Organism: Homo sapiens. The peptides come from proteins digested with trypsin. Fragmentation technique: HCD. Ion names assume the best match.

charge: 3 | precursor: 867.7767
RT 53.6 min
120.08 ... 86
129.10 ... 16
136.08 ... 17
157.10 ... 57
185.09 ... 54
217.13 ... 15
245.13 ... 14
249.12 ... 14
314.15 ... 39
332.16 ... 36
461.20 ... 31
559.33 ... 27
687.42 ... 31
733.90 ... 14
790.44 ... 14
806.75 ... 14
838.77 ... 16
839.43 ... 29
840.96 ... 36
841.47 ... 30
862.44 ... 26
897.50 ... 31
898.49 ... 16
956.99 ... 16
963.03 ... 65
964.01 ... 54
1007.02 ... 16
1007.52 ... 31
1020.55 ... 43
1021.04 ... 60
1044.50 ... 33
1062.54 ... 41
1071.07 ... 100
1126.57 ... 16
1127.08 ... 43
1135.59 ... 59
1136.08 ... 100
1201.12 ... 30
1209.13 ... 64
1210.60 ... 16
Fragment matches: y_5 = 559.33, y_6 +K = 687.42, y_12^2+ = 733.90, y_13^2+ +L = 790.44, y_14^2+ +T = 840.96, y_15^2+ +L = 897.50, y_16^2+ +M = 963.03, y_17^2+ +D = 1020.55, y_18^2+ +T = 1071.07, y_19^2+ +E = 1135.59, y_20^2+ +F = 1209.13, y_21^3+ +P = 838.77, b_2 +SP = 185.09, b_3 +F = 332.16, b_4 +E = 461.20, y_1-H2O = 129.10, y_18-NH3^2+ = 1062.54, y_19-H2O^2+ = 1126.57, y_19-NH3^2+ = 1127.08, b_3-H2O = 314.15, a_2 = 157.10, PF-CO internal = 217.13, PF internal = 245.13, F immonium = 120.08, Y immonium = 136.08, y_17^2+ iso1 = 1021.04
What it could be: {"SPFETDMLTLTRYVMEKGRQAK": 0.99}
Formula: C113H185N31O35S2
Matched intensity: 71%
Bond coverage: 12 of 21
Organism: Homo sapiens
Residues the ladder does not order: T11-E16, G18-K22